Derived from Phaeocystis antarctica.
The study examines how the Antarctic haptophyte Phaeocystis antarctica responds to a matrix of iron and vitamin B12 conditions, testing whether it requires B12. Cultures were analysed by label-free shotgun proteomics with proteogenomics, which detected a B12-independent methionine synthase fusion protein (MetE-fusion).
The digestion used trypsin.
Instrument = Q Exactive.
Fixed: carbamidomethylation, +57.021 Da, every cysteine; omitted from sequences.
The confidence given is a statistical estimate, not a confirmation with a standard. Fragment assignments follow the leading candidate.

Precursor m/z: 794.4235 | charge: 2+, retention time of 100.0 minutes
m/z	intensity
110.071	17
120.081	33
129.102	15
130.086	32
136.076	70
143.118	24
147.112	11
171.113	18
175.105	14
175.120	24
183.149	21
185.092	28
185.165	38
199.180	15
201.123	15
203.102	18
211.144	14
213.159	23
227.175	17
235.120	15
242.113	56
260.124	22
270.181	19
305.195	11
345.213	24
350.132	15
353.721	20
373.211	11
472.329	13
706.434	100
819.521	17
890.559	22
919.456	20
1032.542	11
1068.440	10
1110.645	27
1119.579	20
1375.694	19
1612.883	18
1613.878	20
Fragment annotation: 147.11 = y1 +K | 919.46 = y8 | 1032.54 = y9 +I | 1119.58 = y10 +S | 1375.69 = y13 +GAQ | 213.16 = b2 +VI | 270.18 = b3 +G | 129.10 = y1-18 | 130.09 = y1-17 | 185.17 = a2
Ranked matches: {"VIGAQSIEDLMGNLK": "fairly high"}
Molecular formula: C68H118N18O23S; Mass error: -0.8 ppm; Share of listed intensity explained: 22%; Taxon: Phaeocystis antarctica; Order not fixed by the main ion series: V1-I2, A4-Q5, E8-L14
Another precursor seems to contribute: TTGIVMDSGDGVSHTVPIYEGYALPHAILR/4 at m/z 793.15, with 175.12 = y1 | 203.10 = b2 | 260.12 = b3 | 373.21 = b4 | 706.43 = y6 | 819.52 = y7 | 890.56 = y8 | 1110.65 = y10 | 1612.88 = y14